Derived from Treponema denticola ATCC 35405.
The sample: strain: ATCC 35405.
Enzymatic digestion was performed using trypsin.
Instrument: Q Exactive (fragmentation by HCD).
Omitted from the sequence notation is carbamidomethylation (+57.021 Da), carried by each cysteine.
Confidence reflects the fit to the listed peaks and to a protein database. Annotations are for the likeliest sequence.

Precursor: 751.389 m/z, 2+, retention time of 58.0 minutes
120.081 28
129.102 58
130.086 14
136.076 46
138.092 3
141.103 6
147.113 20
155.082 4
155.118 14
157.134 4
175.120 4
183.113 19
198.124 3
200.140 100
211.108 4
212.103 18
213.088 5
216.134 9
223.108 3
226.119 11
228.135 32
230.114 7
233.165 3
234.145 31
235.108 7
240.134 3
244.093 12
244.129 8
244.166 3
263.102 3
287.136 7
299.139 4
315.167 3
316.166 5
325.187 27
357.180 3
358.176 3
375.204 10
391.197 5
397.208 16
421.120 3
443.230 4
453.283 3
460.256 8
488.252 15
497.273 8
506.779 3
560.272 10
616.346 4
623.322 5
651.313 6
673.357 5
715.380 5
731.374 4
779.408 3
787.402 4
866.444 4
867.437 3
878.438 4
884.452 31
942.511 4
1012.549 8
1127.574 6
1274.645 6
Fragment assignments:
| m/z | ion |
|---|---|
| 120.081 | Imm-F |
| 129.102 | y1-H2O |
| 130.086 | y1-NH3 |
| 136.076 | Imm-Y |
| 147.113 | y1 |
| 200.140 | a2 |
| 211.108 | b2-NH3 |
| 212.103 | internal PN |
| 216.134 | y2-H2O |
| 228.135 | b2 |
| 234.145 | y2 |
| 235.108 | internal FD-CO |
| 244.129 | internal DK |
| 263.102 | internal FD |
| 325.187 | internal PNL |
| 358.176 | b3-NH3 |
| 375.204 | b3 |
| 391.197 | internal FDK |
| 397.208 | y3 |
| 453.283 | internal KPNL |
| 488.252 | internal FDKP |
| 506.779 | y8++ |
| 560.272 | y4 |
| 651.313 | internal PNLYY |
| 673.357 | y5 |
| 715.380 | b6 |
| 787.402 | y6 |
| 866.444 | y7-H2O |
| 884.452 | y7 |
| 942.511 | b8 |
| 1012.549 | y8 |
| 1127.574 | y9 |
| 1274.645 | y10 |
Match: NLFDKPNLYYSK
Conf.: confident, 99%
Modified residues: none
Formula: C71H104N16O20
Share of listed intensity explained: 76%
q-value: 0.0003
Observed mass: 1500.763 Da
Order not shown by the fragments: N1-L2